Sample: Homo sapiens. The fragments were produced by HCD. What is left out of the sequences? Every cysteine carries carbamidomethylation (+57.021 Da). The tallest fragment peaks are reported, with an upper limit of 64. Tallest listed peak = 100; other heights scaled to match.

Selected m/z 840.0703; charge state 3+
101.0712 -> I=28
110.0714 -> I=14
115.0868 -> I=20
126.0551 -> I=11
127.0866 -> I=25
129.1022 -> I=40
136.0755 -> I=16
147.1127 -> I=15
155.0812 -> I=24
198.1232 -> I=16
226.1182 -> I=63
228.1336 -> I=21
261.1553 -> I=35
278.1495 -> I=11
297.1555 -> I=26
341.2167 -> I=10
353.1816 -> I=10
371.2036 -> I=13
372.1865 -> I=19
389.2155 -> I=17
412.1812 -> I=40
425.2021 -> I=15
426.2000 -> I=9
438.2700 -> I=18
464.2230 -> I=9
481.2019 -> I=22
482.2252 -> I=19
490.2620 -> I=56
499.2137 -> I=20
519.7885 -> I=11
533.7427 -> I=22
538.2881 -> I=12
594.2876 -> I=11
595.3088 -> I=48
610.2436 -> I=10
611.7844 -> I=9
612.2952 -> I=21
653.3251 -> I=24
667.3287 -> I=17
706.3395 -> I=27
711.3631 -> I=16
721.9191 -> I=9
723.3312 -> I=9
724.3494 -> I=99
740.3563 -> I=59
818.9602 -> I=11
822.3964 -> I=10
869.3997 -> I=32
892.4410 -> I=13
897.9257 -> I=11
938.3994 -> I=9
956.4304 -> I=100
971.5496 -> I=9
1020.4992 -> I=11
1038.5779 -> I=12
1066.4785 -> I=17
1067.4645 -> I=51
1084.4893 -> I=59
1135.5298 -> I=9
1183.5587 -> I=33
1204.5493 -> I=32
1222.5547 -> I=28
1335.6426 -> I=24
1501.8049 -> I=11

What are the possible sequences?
{"GPPTELEPAQDSLVQSESYTQNK": "confident, 99%"}

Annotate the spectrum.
{"y1": 147.1127, "y2": 261.1553, "y3": 389.2155, "y4": 490.2620, "y5": 653.3251, "y6": 740.3563, "y7": 869.3997, "y8": 956.4304, "y9": 1084.4893, "y10": 1183.5587, "y16(2+)": 897.9257, "b2": 155.0812, "b4": 353.1816, "b5": 482.2252, "b6": 595.3088, "b7": 724.3494, "b9": 892.4410, "b10": 1020.4992, "b11": 1135.5298, "b12": 1222.5547, "b13": 1335.6426, "y1-18": 129.1022, "y3-18": 371.2036, "y3-17": 372.1865, "y6-17": 723.3312, "y7-18(2+)": 426.2000, "y9-18": 1066.4785, "y9-17": 1067.4645, "y9-18(2+)": 533.7427, "b7-18": 706.3395, "b12-18": 1204.5493, "a2": 127.0866, "int VQ": 228.1336, "int PAQ": 297.1555, "int LVQ": 341.2167, "int PAQD": 412.1812, "int PPTE": 425.2021, "int PAQDS": 499.2137, "int PPTEL": 538.2881, "int PAQDSL": 612.2952, "int PPTELE": 667.3287, "immonium Q": 101.0712, "immonium Y": 136.0755}

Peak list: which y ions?
y1, y2, y3, y4, y5, y6, y7, y8, y9, y10 and y16.

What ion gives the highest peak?
m/z 956.4304 = y8; the last 8 residues (SESYTQNK), charge 1+.

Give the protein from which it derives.
Leucine-rich repeat-containing protein 37A (LRRC37A, A6NMS7), residues 792 to 814; it is shared, with other genes numbering 2.